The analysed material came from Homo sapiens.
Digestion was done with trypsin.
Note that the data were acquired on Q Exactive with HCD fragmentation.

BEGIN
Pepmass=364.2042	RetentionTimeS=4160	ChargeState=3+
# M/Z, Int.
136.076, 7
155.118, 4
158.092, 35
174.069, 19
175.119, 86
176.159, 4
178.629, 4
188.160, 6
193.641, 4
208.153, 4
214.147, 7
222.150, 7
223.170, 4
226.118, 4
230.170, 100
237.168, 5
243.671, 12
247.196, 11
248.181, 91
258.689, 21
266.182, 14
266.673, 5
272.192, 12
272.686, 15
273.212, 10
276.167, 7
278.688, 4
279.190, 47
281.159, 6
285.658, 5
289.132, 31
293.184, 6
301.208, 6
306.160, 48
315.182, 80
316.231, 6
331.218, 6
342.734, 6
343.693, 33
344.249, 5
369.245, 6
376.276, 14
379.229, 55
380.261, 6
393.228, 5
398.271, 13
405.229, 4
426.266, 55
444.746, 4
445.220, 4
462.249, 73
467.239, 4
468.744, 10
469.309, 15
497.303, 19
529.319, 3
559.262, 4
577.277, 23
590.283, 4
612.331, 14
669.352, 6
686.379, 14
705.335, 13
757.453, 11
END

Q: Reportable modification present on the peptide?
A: Yes. To be listed: a TMT 6/10/11-plex tag on the N-terminus.

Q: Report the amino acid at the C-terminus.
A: Arginine, R.

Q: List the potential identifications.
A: {"(+229.16)-RGADGVMR": "99%"}

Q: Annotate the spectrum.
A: 230.170 is intact tag; 175.119 is y1; 315.182 is b4^2+; 462.249 is y4; 426.266 is b2-17; 306.160 is y2; 158.092 is y1-17; 343.693 is b5^2+; 289.132 is y2-17; 577.277 is y5; 497.303 is b3-17; 686.379 is b5; 612.331 is b4-17; 705.335 is y7; 222.150 is b2^2+; 669.352 is b5-17; 393.228 is b6^2+; 405.229 is y3; 445.220 is y4-17; 193.641 is b1^2+; 559.262 is y5-18

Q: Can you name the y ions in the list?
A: y1, y2, y3, y4, y5 and y7.

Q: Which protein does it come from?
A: Phosphatidylinositol-binding clathrin assembly protein (PICALM, Q13492), residues 150 to 157.